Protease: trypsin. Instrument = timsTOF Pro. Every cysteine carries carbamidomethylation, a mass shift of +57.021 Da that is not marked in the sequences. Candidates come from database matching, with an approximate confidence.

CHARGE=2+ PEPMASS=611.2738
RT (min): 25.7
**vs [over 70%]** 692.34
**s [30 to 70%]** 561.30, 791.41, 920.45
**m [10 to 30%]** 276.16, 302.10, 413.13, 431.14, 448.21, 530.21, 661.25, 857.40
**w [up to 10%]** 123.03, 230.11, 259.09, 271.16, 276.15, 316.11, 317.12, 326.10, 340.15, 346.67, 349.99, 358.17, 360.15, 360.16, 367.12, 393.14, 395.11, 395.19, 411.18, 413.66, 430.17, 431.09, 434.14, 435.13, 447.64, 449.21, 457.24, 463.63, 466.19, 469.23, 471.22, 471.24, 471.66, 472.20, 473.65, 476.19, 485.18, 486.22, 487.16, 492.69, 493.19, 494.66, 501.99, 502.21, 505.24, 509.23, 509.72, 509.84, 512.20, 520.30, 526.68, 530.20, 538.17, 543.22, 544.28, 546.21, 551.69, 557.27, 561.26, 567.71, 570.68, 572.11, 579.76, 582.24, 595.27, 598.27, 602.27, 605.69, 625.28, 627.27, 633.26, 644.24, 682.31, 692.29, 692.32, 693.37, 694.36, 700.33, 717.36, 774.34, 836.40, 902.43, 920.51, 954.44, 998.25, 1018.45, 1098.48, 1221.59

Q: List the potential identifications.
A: DGEEVMLGDTR - 99%

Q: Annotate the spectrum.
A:
259.09: EE internal
276.16: y2
302.10: b3
346.67: y6++
413.13: b4-H2O
431.14: b4
448.21: y4
502.21: a5
512.20: b5-H2O
530.21: b5
544.28: y5-NH3
561.30: y5
602.27: precursor-H2O++
661.25: b6
692.34: y6
774.34: b7
791.41: y7
902.43: y8-H2O
920.45: y8

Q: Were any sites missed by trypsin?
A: No site was missed.